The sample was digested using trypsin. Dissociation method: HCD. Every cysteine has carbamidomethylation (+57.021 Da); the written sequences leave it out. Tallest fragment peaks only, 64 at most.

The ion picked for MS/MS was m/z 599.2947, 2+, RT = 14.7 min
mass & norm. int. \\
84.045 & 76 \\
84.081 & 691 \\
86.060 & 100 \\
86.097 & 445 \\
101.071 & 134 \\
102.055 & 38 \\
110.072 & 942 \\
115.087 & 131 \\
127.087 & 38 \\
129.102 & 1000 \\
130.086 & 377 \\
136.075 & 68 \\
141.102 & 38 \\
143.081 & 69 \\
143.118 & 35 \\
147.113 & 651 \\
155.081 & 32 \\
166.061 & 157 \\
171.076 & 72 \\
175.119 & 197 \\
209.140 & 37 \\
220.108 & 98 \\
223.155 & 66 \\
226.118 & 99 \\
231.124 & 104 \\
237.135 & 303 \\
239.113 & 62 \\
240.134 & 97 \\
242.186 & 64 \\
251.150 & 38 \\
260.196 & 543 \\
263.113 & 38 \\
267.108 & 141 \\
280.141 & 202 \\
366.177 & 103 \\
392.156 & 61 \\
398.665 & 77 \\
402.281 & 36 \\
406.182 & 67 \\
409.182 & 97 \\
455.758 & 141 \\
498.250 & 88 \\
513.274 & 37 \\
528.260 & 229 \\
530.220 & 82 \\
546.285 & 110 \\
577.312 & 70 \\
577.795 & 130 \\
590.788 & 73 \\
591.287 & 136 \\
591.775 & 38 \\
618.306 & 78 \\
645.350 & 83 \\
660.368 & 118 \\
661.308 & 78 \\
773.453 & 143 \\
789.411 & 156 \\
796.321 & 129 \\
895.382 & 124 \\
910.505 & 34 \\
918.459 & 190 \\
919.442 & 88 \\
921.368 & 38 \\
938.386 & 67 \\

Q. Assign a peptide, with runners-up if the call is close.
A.
* (carb)-VHEKDNGDIK, firm

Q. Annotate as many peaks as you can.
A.
ion	m/z
immonium E-H2O	84.05
immonium K-NH3	84.08
immonium L/I	86.10
immonium E	102.06
immonium H	110.07
a1	115.09
y1-H2O	129.10
y1-NH3	130.09
b1	143.08
y1	147.11
int(HE-CO)	239.11
y2-H2O	242.19
y2	260.20
int(HE)	267.11
b2	280.14
b3	409.18
y9^2	528.26
y5	546.29
prec-NH3^2	590.79
y6	661.31
y7	789.41
y8	918.46
b8-NH3	921.37
b8	938.39

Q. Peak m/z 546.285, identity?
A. Ion: y5. m/z: 546.285. Corresponds to the last 5 residues (NGDIK), charge 1+.

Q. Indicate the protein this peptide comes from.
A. Signal peptidase complex catalytic subunit SEC11C (SEC11C, Q9BY50), residues 113 to 122.

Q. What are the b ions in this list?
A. b1, b2, b3 and b8.